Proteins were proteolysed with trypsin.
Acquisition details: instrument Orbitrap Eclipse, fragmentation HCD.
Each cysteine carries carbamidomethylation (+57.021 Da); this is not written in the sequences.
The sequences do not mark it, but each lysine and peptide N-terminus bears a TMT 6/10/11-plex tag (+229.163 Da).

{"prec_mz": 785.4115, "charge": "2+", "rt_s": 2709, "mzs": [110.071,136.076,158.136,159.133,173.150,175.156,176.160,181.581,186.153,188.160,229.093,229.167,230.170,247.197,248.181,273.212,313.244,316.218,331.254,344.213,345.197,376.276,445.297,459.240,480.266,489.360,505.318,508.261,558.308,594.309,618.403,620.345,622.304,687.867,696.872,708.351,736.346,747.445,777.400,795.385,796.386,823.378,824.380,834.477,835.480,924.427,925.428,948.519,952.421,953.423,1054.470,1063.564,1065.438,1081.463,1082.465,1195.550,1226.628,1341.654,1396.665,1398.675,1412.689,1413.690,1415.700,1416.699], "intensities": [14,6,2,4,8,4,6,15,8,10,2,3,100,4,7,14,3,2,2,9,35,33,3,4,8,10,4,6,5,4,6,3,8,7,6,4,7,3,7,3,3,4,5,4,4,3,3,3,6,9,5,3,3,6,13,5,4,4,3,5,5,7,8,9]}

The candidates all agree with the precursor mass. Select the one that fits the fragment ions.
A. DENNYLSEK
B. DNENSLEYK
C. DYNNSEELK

DYNNSEELK, labeled C. Matched b and y ion counts: 3 for A, 3 for B and 13 for C.

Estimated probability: 0.99
Matched peaks: 136.076 (imm(Y)) | 230.170 (tag ion) | 345.197 (b1+) | 376.276 (y1+) | 480.266 (a2+) | 489.360 (y2+) | 508.261 (b2+) | 594.309 (a3+) | 618.403 (y3+) | 622.304 (b3+) | 708.351 (a4+) | 736.346 (b4+) | 747.445 (y4+) | 795.385 (a5+) | 796.386 (a5+ isotope) | 823.378 (b5+) | 834.477 (y5+) | 835.480 (y5+ isotope) | 924.427 (a6+) | 948.519 (y6+) | 952.421 (b6+) | 1081.463 (b7+)